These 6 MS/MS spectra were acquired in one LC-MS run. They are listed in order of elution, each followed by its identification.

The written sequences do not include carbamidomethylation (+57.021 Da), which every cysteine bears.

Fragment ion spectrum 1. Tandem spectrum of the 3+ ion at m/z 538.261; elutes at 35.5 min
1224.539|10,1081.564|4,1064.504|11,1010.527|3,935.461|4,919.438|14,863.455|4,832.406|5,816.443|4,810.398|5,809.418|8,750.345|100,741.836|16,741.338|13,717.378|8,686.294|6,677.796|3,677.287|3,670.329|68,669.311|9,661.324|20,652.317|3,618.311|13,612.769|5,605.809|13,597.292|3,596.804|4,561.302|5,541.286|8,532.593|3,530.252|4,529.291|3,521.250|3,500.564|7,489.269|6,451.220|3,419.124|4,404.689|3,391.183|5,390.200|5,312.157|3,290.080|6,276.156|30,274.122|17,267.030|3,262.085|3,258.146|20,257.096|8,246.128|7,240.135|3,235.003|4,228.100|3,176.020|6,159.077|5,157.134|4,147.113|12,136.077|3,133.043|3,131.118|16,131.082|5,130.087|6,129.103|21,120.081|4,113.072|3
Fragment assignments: 147.113 (y1 +K), 276.156 (y2 +E), 391.183 (y3 +D), 863.455 (y7), 1010.527 (y8 +F), 1081.564 (y9 +A), 541.286 (y9(2+)), 605.809 (y10(2+) +E), 670.329 (y11(2+) +E), 750.345 (y12(2+) +C), 500.564 (y12(3+)), 274.122 (b2 +IC), 669.311 (b11(2+)), 129.103 (y1-H2O), 130.087 (y1-NH3), 258.146 (y2-H2O), 596.804 (y10-H2O(2+)), 597.292 (y10-NH3(2+)), 661.324 (y11-H2O(2+)), 741.338 (y12-H2O(2+)), 741.836 (y12-NH3(2+)), 246.128 (a2), 262.085 (int. CE-CO), 290.080 (int. CE), 419.124 (int. CEE), 120.081 (immonium F), 133.043 (immonium C(cam))
Peptide: ICEEAFTRSKDEK, 99%

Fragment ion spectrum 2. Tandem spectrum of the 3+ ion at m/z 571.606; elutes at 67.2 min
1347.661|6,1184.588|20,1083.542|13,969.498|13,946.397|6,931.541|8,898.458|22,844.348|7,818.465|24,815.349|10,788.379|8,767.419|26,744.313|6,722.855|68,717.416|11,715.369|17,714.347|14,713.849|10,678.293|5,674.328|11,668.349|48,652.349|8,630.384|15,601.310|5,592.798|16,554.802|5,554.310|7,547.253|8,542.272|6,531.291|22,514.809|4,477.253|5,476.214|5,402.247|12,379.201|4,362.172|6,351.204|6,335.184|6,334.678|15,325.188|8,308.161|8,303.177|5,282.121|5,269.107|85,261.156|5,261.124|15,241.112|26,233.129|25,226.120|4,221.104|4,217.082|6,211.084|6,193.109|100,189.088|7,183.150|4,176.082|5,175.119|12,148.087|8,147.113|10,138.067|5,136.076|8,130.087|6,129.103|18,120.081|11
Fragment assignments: 175.119 (y1 +R), 303.177 (y2 +Q), 402.247 (y3 +V), 531.291 (y4 +E), 668.349 (y5 +H), 334.678 (y5(2+)), 767.419 (y6 +V), 898.458 (y7 +M), 969.498 (y8 +A), 1083.542 (y9 +N), 542.272 (y9(2+)), 1184.588 (y10 +T), 592.798 (y10(2+)), 1347.661 (y11 +Y), 674.328 (y11(2+)), 722.855 (y12(2+) +P), 788.379 (y13(2+) +M), 269.107 (b2 +HM), 744.313 (b6), 815.349 (b7 +A), 946.397 (b8 +M), 713.849 (y12-H2O(2+)), 714.347 (y12-NH3(2+)), 241.112 (a2), 233.129 (int. PY-CO), 261.124 (int. PY), 362.172 (int. PYT), 476.214 (int. PYTN), 547.253 (int. PYTNA), 678.293 (int. PYTNAM), 136.076 (immonium Y)
Peptide: HMPYTNAMVHEVQR, 99%

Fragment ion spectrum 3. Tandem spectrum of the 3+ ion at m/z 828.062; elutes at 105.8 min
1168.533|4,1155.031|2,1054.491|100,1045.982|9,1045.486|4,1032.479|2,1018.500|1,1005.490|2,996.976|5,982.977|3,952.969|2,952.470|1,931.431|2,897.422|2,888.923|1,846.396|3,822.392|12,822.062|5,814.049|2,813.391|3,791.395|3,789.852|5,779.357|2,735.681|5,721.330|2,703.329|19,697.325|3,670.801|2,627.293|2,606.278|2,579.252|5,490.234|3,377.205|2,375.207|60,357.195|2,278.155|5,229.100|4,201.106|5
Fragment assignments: 278.155 (y2 +MK), 375.207 (y3 +P), 490.234 (y4 +D), 791.395 (y7 +TSL), 952.470 (y16(2+)), 579.252 (b5), 606.278 (b10(2+)), 670.801 (b11(2+) +E), 721.330 (b12(2+) +T), 789.852 (b13(2+) +H), 846.396 (b14(2+) +L), 996.976 (b17(2+) +TSL), 1054.491 (b18(2+) +D), 1168.533 (b20(2+) +PM), 357.195 (y3-H2O), 931.431 (b16-H2O(2+)), 1045.486 (b18-H2O(2+)), 1045.982 (b18-NH3(2+)), 822.062 (precursor-H2O(3+)), 822.392 (precursor-NH3(3+)), 201.106 (int. PM-CO), 229.100 (int. PM), 952.969 (y16(2+)+i)
Peptide: SYRGDREAFEETHLTSLDPMK, 99%

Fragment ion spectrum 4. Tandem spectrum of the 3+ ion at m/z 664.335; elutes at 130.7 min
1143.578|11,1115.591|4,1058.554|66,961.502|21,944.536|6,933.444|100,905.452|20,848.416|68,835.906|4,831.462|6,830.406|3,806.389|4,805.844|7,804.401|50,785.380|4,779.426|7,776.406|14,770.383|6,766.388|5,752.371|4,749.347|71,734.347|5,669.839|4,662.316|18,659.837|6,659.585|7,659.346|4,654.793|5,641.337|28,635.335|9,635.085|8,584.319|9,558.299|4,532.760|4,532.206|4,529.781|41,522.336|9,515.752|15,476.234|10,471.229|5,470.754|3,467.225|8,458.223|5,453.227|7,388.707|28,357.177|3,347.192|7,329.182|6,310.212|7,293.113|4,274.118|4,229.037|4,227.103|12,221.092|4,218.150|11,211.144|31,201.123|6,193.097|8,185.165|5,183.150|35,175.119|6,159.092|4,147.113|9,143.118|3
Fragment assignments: 147.113 (y1 +K), 218.150 (y2 +A), 347.192 (y3 +E), 476.234 (y4 +E), 662.316 (y5 +W), 749.347 (y6 +S), 848.416 (y7 +V), 961.502 (y8 +L), 1058.554 (y9 +P), 529.781 (y9(2+)), 471.229 (b4), 584.319 (b5 +L), 641.337 (b6 +G), 804.401 (b7 +Y), 933.444 (b8 +E), 467.225 (b8(2+)), 515.752 (b9(2+) +P), 1143.578 (b10 +L), 201.123 (y2-NH3), 329.182 (y3-H2O), 458.223 (y4-H2O), 830.406 (y7-H2O), 752.371 (y13-NH3(2+)), 776.406 (a7), 905.452 (a8), 1115.591 (a10), 183.150 (int. PL-CO), 193.097 (int. GY-CO), 211.144 (int. PL), 221.092 (int. GY), 227.103 (int. EP), 274.118 (int. SW), 293.113 (int. YE), 310.212 (int. PLV), 532.206 (int. SWEE), 159.092 (immonium W)
Peptide: AQRDLGYEPLVSWEEAK, 99%

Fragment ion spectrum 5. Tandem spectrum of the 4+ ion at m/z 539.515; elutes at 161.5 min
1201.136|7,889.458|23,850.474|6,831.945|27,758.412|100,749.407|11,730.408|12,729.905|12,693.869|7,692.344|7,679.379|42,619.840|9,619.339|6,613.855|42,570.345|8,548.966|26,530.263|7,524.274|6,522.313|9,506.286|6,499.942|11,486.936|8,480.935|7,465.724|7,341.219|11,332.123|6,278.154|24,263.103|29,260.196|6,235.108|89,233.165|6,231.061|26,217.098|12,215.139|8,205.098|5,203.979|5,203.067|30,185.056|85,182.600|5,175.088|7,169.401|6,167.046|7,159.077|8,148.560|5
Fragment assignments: 278.154 (y2 +MK), 570.345 (y10(2+)), 613.855 (y11(2+) +S), 679.379 (y12(2+) +M), 729.905 (y13(2+) +T), 486.936 (y13(3+)), 758.412 (y14(2+) +G), 831.945 (y15(2+) +F), 889.458 (y16(2+) +D), 231.061 (b2 +DD), 749.407 (y14-H2O(2+)), 203.067 (a2), 159.077 (int. GT), 205.098 (int. FG), 235.108 (int. DF-CO), 263.103 (int. DF), 730.408 (y13(2+)+i)
Peptide: DDFDFGTMSHVIRGTVVMK, 99%

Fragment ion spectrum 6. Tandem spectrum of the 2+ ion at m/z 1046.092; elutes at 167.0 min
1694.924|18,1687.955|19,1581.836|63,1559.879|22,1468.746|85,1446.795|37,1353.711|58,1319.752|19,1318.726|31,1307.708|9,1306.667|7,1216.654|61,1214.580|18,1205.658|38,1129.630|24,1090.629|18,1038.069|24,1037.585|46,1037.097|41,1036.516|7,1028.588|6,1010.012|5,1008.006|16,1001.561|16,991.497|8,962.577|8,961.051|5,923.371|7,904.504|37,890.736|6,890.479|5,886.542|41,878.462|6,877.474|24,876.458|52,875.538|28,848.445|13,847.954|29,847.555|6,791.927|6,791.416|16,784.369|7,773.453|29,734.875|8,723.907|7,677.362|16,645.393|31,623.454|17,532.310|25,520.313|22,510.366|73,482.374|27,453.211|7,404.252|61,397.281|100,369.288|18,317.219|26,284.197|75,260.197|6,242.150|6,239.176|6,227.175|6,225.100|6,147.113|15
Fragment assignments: 147.113 (y1 +K), 260.197 (y2 +L), 317.219 (y3 +G), 404.252 (y4 +S), 532.310 (y5 +Q), 645.393 (y6 +L), 773.453 (y7 +Q), 886.542 (y8 +I), 1001.561 (y9 +D), 1129.630 (y10 +Q), 1216.654 (y11 +S), 1353.711 (y12 +H), 677.362 (y12(2+)), 1468.746 (y13 +D), 734.875 (y13(2+)), 1581.836 (y14 +I), 791.416 (y14(2+)), 1694.924 (y15 +L), 847.954 (y15(2+)), 904.504 (y16(2+) +L), 961.051 (y17(2+) +I), 284.197 (b3 +GLI), 397.281 (b4 +L), 510.366 (b5 +L), 623.454 (b6 +I), 875.538 (b8 +DH), 962.577 (b9 +S), 1090.629 (b10 +Q), 1205.658 (b11 +D), 1318.726 (b12 +I), 1446.795 (b13 +Q), 723.907 (b13(2+)), 1559.879 (b14 +L), 1687.955 (b15 +Q), 369.288 (a4), 482.374 (a5), 1037.097 (precursor-H2O(2+)), 1037.585 (precursor-NH3(2+)), 227.175 (int. LI), 242.150 (int. IQ)
Peptide: GLILLIDHSQDIQLQSGLK, 99%
Looks chimeric with: HSVESMITTLDPGMAPYIK [z=2] - 225.100 (b2), 453.211 (b4), 520.313 (y4), 784.369 (b7), 991.497 (y9), 1214.580 (b11), 1306.667 (y12)

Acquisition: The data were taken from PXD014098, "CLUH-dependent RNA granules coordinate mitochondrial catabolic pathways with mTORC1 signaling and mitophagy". This one is from Mus musculus. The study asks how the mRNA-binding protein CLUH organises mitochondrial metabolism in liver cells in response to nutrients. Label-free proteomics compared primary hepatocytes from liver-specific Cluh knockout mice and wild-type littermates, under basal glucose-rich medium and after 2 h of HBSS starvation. Recorded for this sample: material: primary hepatocytes; genotype: liver-specific Cluh knockout. The protein sample was treated with trypsin for digestion. Setup: Q Exactive, HCD.